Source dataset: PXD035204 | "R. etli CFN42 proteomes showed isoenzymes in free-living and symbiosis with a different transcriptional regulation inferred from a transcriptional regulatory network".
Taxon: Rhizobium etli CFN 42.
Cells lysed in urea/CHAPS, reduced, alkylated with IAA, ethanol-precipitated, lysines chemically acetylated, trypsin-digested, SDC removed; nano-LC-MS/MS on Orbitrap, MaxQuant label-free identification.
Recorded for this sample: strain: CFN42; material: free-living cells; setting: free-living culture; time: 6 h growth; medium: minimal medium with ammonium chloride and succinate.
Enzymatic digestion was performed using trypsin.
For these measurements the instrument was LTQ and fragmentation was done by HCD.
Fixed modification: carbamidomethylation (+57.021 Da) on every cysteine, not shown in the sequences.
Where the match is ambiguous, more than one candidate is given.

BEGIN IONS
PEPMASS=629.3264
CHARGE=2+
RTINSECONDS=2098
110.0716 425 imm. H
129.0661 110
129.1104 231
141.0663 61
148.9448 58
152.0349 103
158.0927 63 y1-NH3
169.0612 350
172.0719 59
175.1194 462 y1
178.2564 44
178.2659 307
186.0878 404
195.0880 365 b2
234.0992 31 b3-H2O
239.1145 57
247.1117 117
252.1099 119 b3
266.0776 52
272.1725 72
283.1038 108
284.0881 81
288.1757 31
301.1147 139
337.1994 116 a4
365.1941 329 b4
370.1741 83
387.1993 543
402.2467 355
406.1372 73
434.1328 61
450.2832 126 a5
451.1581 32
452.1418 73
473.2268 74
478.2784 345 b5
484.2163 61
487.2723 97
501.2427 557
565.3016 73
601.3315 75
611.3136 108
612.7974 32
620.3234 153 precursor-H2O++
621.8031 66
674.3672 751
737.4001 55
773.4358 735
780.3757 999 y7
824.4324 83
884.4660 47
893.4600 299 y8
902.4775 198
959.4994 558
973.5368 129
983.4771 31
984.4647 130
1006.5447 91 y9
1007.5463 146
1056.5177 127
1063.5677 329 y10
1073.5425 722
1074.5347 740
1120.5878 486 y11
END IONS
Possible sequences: {"HGGLLPENAHGR": "almost certain, 99%"}
PTMs: none; Matched intensity: 34%; Cleavages seen: 6 of 11; Protein match: Glutathione S-transferase protein (gstch4, Q2KBH4); Protein positions: 83-94; Measured neutral mass: 1256.638 Da; Residues whose order the peaks leave open: P6-G11